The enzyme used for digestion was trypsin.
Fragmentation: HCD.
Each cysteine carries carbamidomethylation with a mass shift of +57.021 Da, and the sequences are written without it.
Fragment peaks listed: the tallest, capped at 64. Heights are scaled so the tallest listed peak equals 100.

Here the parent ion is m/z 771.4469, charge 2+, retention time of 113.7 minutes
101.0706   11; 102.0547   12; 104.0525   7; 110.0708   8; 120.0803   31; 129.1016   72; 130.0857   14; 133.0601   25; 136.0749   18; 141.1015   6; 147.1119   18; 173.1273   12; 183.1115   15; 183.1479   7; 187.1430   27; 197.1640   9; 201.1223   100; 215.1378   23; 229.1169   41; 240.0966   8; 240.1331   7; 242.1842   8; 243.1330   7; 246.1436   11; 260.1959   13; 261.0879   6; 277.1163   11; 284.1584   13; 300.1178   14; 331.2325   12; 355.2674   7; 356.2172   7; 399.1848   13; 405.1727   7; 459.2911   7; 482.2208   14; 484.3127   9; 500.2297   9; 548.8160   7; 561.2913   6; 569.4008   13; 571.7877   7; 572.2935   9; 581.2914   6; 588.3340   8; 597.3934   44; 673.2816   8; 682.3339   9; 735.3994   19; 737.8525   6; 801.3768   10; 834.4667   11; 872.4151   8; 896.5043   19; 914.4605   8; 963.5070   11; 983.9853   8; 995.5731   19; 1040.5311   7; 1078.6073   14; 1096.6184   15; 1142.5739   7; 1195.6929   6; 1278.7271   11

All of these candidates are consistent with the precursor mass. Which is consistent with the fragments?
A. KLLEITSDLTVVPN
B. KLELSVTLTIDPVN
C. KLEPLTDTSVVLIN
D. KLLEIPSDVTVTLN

Which one? D, KLLEIPSDVTVTLN.

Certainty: strong
Explained peaks: 597.39 [b5] | 229.12 [y2-NH3] | 133.06 [y1] | 896.50 [b8] | 995.57 [b9] | 1096.62 [b10] | 300.12 [internal-PSD] | 1078.61 [b10-H2O] | 569.40 [a5] | 399.18 [internal-PSDV] | 102.05 [imm E] | 246.14 [y2] | 1278.73 [b12-H2O] | 484.31 [b4] | 500.23 [internal-PSDVT] | 242.18 [b2] | 356.22 [internal-LLE] | 548.82 [b10++] | 355.27 [b3] | 1195.69 [b11]